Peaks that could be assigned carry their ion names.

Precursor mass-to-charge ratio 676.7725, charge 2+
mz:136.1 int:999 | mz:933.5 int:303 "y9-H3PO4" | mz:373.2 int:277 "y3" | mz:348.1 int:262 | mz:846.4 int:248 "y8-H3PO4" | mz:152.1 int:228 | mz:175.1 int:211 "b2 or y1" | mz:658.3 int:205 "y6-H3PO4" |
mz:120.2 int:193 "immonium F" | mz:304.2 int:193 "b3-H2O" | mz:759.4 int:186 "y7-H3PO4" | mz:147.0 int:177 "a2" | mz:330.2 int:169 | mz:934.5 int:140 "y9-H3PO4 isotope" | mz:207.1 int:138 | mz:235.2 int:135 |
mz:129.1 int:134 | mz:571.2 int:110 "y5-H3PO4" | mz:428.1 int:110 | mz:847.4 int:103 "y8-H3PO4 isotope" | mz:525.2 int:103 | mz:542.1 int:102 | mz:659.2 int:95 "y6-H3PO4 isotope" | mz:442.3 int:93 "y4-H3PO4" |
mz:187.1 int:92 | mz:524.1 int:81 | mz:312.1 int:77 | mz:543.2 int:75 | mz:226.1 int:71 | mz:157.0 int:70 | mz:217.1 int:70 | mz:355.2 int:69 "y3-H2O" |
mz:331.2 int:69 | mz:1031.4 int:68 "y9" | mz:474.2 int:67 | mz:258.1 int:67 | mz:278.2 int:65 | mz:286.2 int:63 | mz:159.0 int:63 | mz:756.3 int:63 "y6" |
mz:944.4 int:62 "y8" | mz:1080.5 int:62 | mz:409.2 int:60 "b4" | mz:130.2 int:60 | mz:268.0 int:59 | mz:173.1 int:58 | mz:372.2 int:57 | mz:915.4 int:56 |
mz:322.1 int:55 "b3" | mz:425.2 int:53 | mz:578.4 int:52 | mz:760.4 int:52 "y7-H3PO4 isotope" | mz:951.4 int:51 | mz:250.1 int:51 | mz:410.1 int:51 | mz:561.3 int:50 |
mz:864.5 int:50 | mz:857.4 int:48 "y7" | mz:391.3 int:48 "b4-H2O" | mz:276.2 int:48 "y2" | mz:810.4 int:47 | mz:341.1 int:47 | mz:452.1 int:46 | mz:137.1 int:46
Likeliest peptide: SSFSSTSES(ph)PTR
P(correct): 98%
Lower-ranked matches: none found
Molecular formula: C51H82N15O26P; Intensity explained: 42%; Cleavages seen: 6 of 11; Protein match: SH3 and cysteine-rich domain-containing protein 2 (Stac2, Q8R1B0); Position in protein: 220-231; Neutral mass: 1351.530 Da

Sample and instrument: The sample under study is from Mus musculus. Instrument | Orbitrap Fusion Lumos. Expect fragment mass errors of up to 0.5 m/z.